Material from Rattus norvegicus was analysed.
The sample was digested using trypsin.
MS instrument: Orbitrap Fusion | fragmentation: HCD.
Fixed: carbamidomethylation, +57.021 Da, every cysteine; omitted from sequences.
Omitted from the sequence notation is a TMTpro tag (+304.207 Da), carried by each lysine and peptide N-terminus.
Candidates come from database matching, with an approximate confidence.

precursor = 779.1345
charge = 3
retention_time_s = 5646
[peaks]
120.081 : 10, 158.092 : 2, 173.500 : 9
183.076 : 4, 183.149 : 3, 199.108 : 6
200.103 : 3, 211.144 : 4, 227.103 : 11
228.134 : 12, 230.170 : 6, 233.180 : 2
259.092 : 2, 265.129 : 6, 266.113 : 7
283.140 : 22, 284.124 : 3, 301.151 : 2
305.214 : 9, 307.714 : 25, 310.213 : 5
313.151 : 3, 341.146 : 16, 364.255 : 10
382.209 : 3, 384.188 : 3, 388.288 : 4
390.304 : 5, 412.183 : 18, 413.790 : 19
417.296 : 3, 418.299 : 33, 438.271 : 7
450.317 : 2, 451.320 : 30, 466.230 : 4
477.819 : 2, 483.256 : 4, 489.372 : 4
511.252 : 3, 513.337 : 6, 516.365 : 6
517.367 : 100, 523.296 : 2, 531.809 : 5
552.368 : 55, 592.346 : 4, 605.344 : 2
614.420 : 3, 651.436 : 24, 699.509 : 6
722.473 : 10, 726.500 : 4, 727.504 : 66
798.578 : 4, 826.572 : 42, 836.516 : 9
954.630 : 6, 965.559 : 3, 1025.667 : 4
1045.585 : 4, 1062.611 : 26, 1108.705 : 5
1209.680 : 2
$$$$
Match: LVPLVQATFPENAVTK [99%]
Modified residues: only the fixed ones
Molecular formula: C96[13C]14H181N21[15N]4O29
Bond coverage: 15 of 15
Taxon: Rattus norvegicus
Order taken from the database: none
Peak assignments:
  517.367 b2
  727.504 b4
  552.368 y2
  826.572 b5
  418.299 b1
  451.320 y1
  1062.611 y7
  651.436 y3
  283.140 internal QAT-H2O
  412.183 internal PENA
  341.146 internal PEN
  228.134 internal VQ
  227.103 internal PE
  120.081 Imm-F
  722.473 y4
  305.214 intact tag
  836.516 y5
  438.271 internal PLVQ
  199.108 internal PE-CO
  954.630 b6
  699.509 a4
  390.304 a1
  310.213 internal VPL
  531.809 y7^2
  1108.705 b8-H2O
  1025.667 b7
  211.144 internal PL
  798.578 a5
  1045.585 y7-NH3
  489.372 a2
  200.103 internal QA
  965.559 y6
  511.252 internal PENAV
  183.149 internal PL-CO
  614.420 b3
  523.296 y7-NH3^2
  605.344 y8^2
  1209.680 y8
  301.151 internal QAT